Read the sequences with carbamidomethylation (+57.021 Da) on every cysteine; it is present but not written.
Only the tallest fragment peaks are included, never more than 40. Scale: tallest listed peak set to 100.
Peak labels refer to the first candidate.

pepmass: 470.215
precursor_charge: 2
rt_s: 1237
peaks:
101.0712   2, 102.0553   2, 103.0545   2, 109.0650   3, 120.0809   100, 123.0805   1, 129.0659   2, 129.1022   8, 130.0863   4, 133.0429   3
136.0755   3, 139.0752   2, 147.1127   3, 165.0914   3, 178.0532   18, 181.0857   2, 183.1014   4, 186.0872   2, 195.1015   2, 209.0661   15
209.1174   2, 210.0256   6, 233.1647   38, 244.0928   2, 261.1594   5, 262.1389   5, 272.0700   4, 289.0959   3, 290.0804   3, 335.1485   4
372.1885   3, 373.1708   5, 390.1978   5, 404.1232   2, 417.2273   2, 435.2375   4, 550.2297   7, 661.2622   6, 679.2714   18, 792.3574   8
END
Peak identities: 147.1127 = y1, 262.1389 = y2, 679.2714 = y5, 792.3574 = y6, 261.1594 = b2, 390.1978 = b3, 550.2297 = b4, 129.1022 = y1-H2O, 130.0863 = y1-NH3, 373.1708 = y3-NH3, 372.1885 = b3-H2O, 661.2622 = b5-NH3, 233.1647 = a2, 244.0928 = QD internal, 272.0700 = EC-H2O internal, 289.0959 = CQ internal, 290.0804 = EC internal, 404.1232 = CQD internal, 101.0712 = immonium Q, 102.0553 = immonium E, 120.0809 = immonium F, 133.0429 = immonium C(cam)
Likeliest peptide: FLECQDK
Conf.: very strong
Formula: C40H62N10O14S
Intensity explained: 75%
Bond coverage: 6 of 6
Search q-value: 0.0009
Neutral mass: 938.415 Da
Order not shown by the fragments: none

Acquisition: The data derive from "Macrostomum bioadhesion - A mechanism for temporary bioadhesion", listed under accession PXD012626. The sample derives from Macrostomum lignano. Recorded for this sample: strain: DV1; material: adhesive footprints. The proteins had been digested by trypsin. MS/MS on Q Exactive, fragmentation by HCD.